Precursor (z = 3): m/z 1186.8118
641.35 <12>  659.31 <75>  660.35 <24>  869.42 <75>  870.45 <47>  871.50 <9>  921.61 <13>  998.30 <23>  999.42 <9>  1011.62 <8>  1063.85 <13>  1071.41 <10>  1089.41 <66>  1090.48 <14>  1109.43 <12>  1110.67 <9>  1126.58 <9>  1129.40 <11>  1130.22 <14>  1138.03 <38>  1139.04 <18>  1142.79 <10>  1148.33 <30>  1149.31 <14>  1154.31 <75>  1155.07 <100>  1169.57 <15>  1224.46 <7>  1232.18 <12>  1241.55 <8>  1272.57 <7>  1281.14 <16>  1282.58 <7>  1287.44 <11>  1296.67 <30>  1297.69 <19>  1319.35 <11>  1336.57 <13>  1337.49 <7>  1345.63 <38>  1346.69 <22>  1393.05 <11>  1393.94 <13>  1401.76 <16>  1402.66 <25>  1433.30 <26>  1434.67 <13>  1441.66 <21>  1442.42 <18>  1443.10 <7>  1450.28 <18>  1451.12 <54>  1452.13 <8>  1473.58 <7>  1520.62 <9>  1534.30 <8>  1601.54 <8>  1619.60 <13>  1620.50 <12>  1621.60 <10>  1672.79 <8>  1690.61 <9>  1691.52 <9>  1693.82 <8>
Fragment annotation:
y7	659.31
y9	869.42
y10	998.30
y11	1126.58
y12	1241.55
y20++	1063.85
y25++	1393.05
b10	1155.07
b12	1433.30
b13	1520.62
b14	1619.60
b15	1690.61
b22++	1281.14
b23++	1345.63
b24++	1393.94
y12-NH3	1224.46
b14-H2O	1601.54
b22-H3PO4++	1232.18
b23-H3PO4++	1296.67
b23-H2O++	1336.57
b25-H3PO4++	1401.76
precursor-H3PO4+++	1154.31
y7 isotope	660.35
y9 isotope	870.45
y10 isotope	999.42
b14 isotope	1620.50
b15 isotope	1691.52
First choice: SQSELDDQHDYDSVAS(ph)DEDTDQEPLPSAGATR 0.70; else SQSELDDQHDYDSVASDEDT(ph)DQEPLPSAGATR 0.15
The fragments leave the site open.
Protein: ARF GTPase-activating protein GIT1 (Git1, Q68FF6); Measured neutral mass: 3557.414 Da

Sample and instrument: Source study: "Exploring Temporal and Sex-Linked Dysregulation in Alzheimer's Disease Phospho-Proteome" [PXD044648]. Sample organism: Mus musculus. The peptides come from proteins digested with trypsin. Spectra were recorded on LTQ Orbitrap Elite using CID fragmentation. Expect fragment mass errors of up to 0.5 m/z.